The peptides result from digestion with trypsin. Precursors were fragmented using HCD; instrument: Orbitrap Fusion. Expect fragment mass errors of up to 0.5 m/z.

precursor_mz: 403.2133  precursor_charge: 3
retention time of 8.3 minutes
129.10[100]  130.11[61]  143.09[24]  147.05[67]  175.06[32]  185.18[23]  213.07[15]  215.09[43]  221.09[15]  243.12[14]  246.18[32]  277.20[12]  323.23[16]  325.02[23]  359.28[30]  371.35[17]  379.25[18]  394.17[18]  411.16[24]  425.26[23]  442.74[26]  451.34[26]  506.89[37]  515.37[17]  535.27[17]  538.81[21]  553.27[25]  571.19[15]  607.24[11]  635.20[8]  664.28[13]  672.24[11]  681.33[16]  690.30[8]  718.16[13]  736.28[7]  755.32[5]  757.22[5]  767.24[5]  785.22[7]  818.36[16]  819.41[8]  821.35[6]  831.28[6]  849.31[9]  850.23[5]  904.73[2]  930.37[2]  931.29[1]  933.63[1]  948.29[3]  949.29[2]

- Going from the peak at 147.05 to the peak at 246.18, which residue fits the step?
  Observed 99.13, residue mass 99.07, matched to valine (V).

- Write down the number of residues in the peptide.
  Number of residues: 10.

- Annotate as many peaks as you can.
  129.10 (y1-H2O+), 147.05 (y1+), 185.18 (y5+++), 215.09 (a2+), 243.12 (b2+), 246.18 (y2+), 277.20 (y5++), 359.28 (y3+), 425.26 (b7++), 538.81 (y9-H2O++), 553.27 (y5+), 664.28 (y6-NH3+), 681.33 (y6+), 818.36 (y7+), 819.41 (y7+ isotope), 821.35 (a7+), 831.28 (b7-H2O+), 849.31 (b7+), 850.23 (b7+ isotope)

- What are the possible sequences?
  LEM(ox)HQGHLVK
Conf.: almost certain
Alternatives: none